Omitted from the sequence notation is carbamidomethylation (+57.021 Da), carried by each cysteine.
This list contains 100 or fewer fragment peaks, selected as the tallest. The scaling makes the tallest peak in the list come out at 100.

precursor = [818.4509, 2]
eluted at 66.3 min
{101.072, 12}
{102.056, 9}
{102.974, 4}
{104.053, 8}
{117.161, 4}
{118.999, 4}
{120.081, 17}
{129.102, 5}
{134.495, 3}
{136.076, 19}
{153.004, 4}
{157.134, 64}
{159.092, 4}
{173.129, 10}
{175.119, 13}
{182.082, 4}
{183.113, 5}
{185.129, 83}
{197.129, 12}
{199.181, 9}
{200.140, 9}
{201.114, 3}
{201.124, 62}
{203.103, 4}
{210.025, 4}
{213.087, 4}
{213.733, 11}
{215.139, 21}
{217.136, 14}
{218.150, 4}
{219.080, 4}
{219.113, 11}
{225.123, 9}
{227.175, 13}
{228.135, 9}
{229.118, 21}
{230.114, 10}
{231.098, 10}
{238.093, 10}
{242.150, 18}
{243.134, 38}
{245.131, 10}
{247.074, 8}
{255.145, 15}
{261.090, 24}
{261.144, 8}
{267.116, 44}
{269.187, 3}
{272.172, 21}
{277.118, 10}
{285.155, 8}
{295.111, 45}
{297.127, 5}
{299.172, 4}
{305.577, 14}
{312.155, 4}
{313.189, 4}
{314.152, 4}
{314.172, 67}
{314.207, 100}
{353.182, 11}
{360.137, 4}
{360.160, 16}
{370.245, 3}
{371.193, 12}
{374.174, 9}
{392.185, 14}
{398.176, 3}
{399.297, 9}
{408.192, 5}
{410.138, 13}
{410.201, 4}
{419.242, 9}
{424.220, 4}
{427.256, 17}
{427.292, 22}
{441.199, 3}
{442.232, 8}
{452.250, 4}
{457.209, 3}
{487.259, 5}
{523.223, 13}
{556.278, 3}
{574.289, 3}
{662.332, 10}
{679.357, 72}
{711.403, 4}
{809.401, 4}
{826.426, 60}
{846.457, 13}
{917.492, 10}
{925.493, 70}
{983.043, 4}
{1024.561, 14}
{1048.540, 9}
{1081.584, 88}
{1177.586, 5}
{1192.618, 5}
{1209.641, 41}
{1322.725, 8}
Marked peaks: 101.072: imm(Q), 102.056: imm(E), 120.081: imm(F), 136.076: imm(Y), 157.134: a2+, 175.119: y1+, 185.129: b2+, 215.139: internal-LE-CO, 217.136: internal-FP-CO, 225.123: internal-LE-H2O, 242.150: internal-LQ, 243.134: internal-LE, 245.131: internal-FP, 255.145: y2-NH3+, 272.172: y2+, 285.155: internal-QGV, 299.172: internal-LQG, 314.172: b3+, 353.182: internal-ELQ-H2O, 371.193: internal-ELQ, 408.192: internal-FPY, 419.242: y3+, 427.256: b4+, 662.332: y5-NH3+, 679.357: y5+, 711.403: b7+, 809.401: y6-NH3+, 826.426: y6+, 925.493: y7+, 1024.561: y8+, 1081.584: y9+, 1192.618: y10-NH3+, 1209.641: y10+, 1322.725: y11+
Likeliest peptide: ALELQGVVFPYFPR [secure, 99%]
PTMs: none
Molecular formula: C80H118N18O19
Precursor mass error: +3.2 ppm
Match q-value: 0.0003
Source protein: Hyaluronan and proteoglycan link protein 1 (Hapln1, Q9QUP5)
Residues: 155-168
Species: Mus musculus
Neutral mass: 1634.887 Da
Order not fixed by the main ion series: A1-L2, P10-Y11

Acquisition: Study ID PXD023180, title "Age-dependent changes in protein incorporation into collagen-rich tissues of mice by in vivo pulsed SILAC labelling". The sample under study is from Mus musculus. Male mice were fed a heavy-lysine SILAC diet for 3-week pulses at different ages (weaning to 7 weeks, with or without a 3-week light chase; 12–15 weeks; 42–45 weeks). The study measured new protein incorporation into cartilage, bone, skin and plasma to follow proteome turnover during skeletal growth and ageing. Recorded for this sample: treatment: pulsed SILAC heavy lysine diet. The digest was prepared with trypsin. Precursor fragmentation: HCD.